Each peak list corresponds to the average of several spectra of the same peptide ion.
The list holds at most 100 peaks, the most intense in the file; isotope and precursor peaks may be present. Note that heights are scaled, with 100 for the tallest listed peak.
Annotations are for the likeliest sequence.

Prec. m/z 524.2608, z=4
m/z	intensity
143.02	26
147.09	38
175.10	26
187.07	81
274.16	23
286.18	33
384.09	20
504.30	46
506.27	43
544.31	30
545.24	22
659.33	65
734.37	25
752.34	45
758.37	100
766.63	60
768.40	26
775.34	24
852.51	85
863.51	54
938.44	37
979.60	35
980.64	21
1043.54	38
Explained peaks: 147.09 is y1, 187.07 is b2, 659.33 is y5, 758.37 is y6, 766.63 is y13^2, 775.34 is b7, 938.44 is b8, 1043.54 is y9
Matches:
#1 DATFKPDYLDGLVM[Oxidation]HVEK (90%)
Elemental formula: C94H144N22O30S
Calculated monoisotopic mass: 2093.0139 Da
Explained intensity: 44%
Order not shown by the fragments: D1-A2, T3-K5, P6-D7, D10-L12, M14-E17

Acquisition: The material is from Escherichia coli. For these spectra the fragmentation method was HCD. Low-resolution MS/MS; allow 0.5 m/z on fragment masses.